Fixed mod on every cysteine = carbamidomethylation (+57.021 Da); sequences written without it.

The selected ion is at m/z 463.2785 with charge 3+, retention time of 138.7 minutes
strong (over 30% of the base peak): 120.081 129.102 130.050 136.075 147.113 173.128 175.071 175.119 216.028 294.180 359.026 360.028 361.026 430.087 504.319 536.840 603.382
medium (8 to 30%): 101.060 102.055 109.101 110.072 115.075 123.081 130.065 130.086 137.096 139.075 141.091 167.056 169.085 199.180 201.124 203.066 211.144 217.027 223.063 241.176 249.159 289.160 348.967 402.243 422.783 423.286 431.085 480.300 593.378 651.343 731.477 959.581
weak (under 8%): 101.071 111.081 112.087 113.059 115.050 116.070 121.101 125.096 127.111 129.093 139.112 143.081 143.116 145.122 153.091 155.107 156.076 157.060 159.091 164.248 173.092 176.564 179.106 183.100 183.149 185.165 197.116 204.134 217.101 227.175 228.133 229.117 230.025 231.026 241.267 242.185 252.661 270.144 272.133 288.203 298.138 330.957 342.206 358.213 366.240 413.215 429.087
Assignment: DSILDIKVPIFK 99%
Mods: none | Chemical formula: C66H110N14O18 | Mass error: +1.0 ppm | Share of listed intensity explained: 37% | Backbone bonds with an ion: 10 of 11 | Neutral mass: 1386.814 Da | Order taken from the database: D1-S2
Fragment assignments: 147.113 = y1, 294.180 = y2, 204.134 = y3(2+), 504.319 = y4, 252.661 = y4(2+), 603.382 = y5, 731.477 = y6, 366.240 = y6(2+), 422.783 = y7(2+), 959.581 = y8, 480.300 = y8(2+), 536.840 = y9(2+), 593.378 = y10(2+), 203.066 = b2, 129.102 = y1-H2O, 130.086 = y1-NH3, 298.138 = b3-H2O, 175.071 = a2, 358.213 = internal PIF, 120.081 = Imm-F, 423.286 = y7(2+) M+1

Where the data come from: Species of origin: Homo sapiens. Enzymatic digestion was performed using trypsin. Acquired with HCD fragmentation.